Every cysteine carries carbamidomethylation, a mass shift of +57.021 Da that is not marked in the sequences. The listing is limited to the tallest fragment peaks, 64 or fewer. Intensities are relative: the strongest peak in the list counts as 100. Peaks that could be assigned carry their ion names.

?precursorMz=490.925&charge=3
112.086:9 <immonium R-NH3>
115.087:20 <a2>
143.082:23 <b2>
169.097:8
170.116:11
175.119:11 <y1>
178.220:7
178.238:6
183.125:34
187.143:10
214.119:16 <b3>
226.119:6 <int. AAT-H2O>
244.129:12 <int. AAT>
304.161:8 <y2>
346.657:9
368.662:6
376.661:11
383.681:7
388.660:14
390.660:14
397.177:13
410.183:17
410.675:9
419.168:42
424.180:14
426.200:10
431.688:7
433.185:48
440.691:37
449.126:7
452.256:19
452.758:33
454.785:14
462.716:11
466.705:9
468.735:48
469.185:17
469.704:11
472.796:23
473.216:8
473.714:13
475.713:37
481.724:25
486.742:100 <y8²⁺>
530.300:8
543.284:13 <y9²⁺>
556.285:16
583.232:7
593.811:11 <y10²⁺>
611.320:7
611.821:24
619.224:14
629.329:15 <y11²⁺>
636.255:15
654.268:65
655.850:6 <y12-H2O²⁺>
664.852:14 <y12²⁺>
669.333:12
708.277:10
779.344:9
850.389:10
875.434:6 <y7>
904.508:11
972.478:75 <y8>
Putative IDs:
* AAAATLPANEKEER 99%
PTMs: none
Formula: C61H103N19O23
Monoisotopic mass: 1469.7474 Da
Intensity explained: 30%
Backbone bonds with an ion: 8 of 13
Neutral mass: 1469.753 Da
Order not fixed by the main ion series: A8-E12

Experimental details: The digesting enzyme was trypsin. Which instrument and fragmentation? Orbitrap Fusion Lumos and HCD.